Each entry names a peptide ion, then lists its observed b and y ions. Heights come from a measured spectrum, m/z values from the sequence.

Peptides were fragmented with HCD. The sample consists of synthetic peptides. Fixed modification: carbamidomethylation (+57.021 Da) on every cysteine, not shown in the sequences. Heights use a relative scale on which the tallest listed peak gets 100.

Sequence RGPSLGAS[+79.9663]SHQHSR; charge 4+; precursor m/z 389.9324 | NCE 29
	175.1190 / 8.0 y1
	214.1299 / 21.0 b2
	262.1510 / 10.0 y2
	311.1826 / 2.0 b3
	332.6673 / 8.0 y5²⁺
	376.1833 / 15.0 y6²⁺
	387.1717 / 1.0 y10³⁺
	398.2146 / 100.0 b4
	399.2099 / 32.0 y3
	416.1823 / 1.0 y11³⁺
	459.6825 / 1.0 y7²⁺
	511.2987 / 5.0 b5
	523.7118 / 8.0 y9²⁺
	527.2685 / 22.0 y4
	568.3202 / 7.0 b6
	664.3274 / 9.0 y5
	751.3594 / 9.0 y6

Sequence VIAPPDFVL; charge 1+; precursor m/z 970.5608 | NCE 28
	590.3184 / 4.0 y5
	687.3712 / 100.0 y6
	740.3978 / 8.0 b7
	758.4083 / 13.0 y7
	839.4662 / 7.0 b8

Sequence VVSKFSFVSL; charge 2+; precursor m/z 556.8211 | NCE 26
	132.1019 / 18.0 y1
	199.1441 / 29.0 b2
	219.1339 / 39.0 y2
	286.1761 / 2.0 b3
	318.2024 / 3.0 y3
	398.2236 / 2.0 b7²⁺
	491.2738 / 4.0 b9²⁺
	561.3395 / 3.0 b5
	648.3715 / 3.0 b6
	699.3712 / 3.0 y6
	795.4399 / 14.0 b7
	827.4662 / 3.0 y7
	894.5084 / 25.0 b8
	914.4982 / 100.0 y8
	981.5404 / 8.0 b9
	1013.5666 / 13.0 y9

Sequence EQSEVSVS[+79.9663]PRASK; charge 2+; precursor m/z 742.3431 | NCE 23
	234.1448 / 15.0 y2
	258.1085 / 25.0 b2
	474.1831 / 17.0 b4
	558.3358 / 72.0 y5
	570.2764 / 9.0 y10²⁺
	573.2515 / 26.0 b5
	613.7925 / 46.0 y11²⁺
	660.2835 / 10.0 b6
	677.8218 / 9.0 y12²⁺
	725.3342 / 100.0 y6
	759.3519 / 16.0 b7
	824.4026 / 19.0 y7
	911.4346 / 95.0 y8
	1010.5031 / 44.0 y9
	1226.5776 / 53.0 y11

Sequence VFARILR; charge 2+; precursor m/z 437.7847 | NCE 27
	175.1190 / 100.0 y1
	247.1441 / 34.6 b2
	279.1977 / 2.6 y4²⁺
	288.2030 / 7.7 y2
	314.7163 / 14.1 y5²⁺
	318.1812 / 3.8 b3
	388.2505 / 20.5 y6²⁺
	401.2871 / 20.5 y3
	474.2823 / 15.4 b4
	587.3664 / 15.4 b5
	628.4253 / 11.5 y5
	700.4504 / 73.1 b6
	775.4937 / 3.8 y6

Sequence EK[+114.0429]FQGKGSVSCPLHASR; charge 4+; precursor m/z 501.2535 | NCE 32
	175.1190 / 8.0 y1
	235.6271 / 33.0 y4²⁺
	262.1510 / 9.0 y2
	292.1692 / 2.0 y5²⁺
	297.1557 / 28.0 b7³⁺
	333.1881 / 46.0 y3
	340.6956 / 30.0 y6²⁺
	372.1878 / 6.0 b2
	420.7109 / 15.0 y7²⁺
	433.5593 / 3.0 y12³⁺
	445.2299 / 2.0 b7²⁺
	452.5665 / 11.0 y13³⁺
	464.2269 / 31.0 y8²⁺
	470.2470 / 100.0 y4
	488.7460 / 2.0 b8²⁺
	495.2527 / 9.0 y14³⁺
	513.7611 / 15.0 y9²⁺
	519.2562 / 4.0 b3
	538.2802 / 4.0 b9²⁺
	544.2755 / 44.0 y15³⁺
	557.2771 / 11.0 y10²⁺
	581.7962 / 3.0 b10²⁺
	583.3311 / 18.0 y5
	585.7878 / 51.0 y11²⁺
	624.9881 / 5.0 y16³⁺
	649.8353 / 7.0 y12²⁺
	678.3461 / 21.0 y13²⁺
	680.3839 / 93.0 y6
	742.3754 / 4.0 y14²⁺
	815.9095 / 5.0 y15²⁺
	840.4145 / 14.0 y7
	927.4465 / 25.0 y8
	1026.5149 / 2.0 y9
	1170.5684 / 3.0 y11